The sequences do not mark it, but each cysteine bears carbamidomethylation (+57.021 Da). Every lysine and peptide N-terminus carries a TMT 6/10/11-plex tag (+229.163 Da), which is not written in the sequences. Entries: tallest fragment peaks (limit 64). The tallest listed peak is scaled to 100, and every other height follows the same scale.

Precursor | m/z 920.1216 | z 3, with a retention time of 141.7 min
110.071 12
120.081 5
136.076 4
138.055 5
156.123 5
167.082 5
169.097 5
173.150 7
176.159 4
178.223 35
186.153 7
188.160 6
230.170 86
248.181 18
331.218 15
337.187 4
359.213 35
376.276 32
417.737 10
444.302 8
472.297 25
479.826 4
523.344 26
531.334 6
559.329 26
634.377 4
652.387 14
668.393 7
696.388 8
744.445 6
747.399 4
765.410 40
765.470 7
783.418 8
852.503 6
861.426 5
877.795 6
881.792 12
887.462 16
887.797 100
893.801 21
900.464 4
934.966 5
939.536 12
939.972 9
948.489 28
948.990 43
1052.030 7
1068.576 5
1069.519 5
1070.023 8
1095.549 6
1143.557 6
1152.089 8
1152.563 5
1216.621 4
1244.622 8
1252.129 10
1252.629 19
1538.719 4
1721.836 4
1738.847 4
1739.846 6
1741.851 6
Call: ELSHS[Phospho]PPRENSFESSLEFK
Estimated confidence: highly likely, 95%
Chemical formula: C113[13C]8H187N28[15N]2O41P; Monoisotopic mass: 2757.3417 Da; Intensity explained: 57%; Backbone bonds with an ion: 12 of 18; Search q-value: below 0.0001; Protein: Serine/arginine repetitive matrix protein 2 (Srrm2, Q8BTI8); Protein positions: 1274-1292; Observed mass: 2757.343 Da
Identified fragments: 376.276 [y1]; 523.344 [y2]; 652.387 [y3]; 765.470 [y4]; 852.503 [y5]; 939.536 [y6]; 1068.576 [y7]; 948.489 [y14(2+)]; 359.213 [b1]; 472.297 [b2]; 559.329 [b3]; 696.388 [b4]; 634.377 [y3-H2O]; 939.972 [y14-NH3(2+)]; 765.410 [b5-H3PO4]; 1721.836 [b13-H3PO4]; 861.426 [b13-H3PO4(2+)]; 1069.519 [b17-H3PO4(2+)]; 331.218 [a1]; 444.302 [a2]; 531.334 [a3]; 668.393 [a4]; 887.462 [precursor-H3PO4(3+)]; 110.071 [imm. H]; 120.081 [imm. F]; 230.170 [cleaved tag]; 948.990 [y14(2+) M+1]; 1070.023 [b17-H3PO4(2+) M+1]

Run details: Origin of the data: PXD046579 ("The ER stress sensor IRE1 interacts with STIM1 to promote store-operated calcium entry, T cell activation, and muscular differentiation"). Origin (species): Mus musculus. The sample: strain: mouse embryonic fibroblasts; material: cells; medium: 25 mM glucose medium; extract: Fe-NTA phosphopeptide enrichment; mixed genotypes: IRE1 knockout and IRE1 knockout with IRE1-HA re-expression. Protein cleavage by trypsin. Peptides were fragmented with HCD and the spectra were recorded on Orbitrap Fusion Lumos.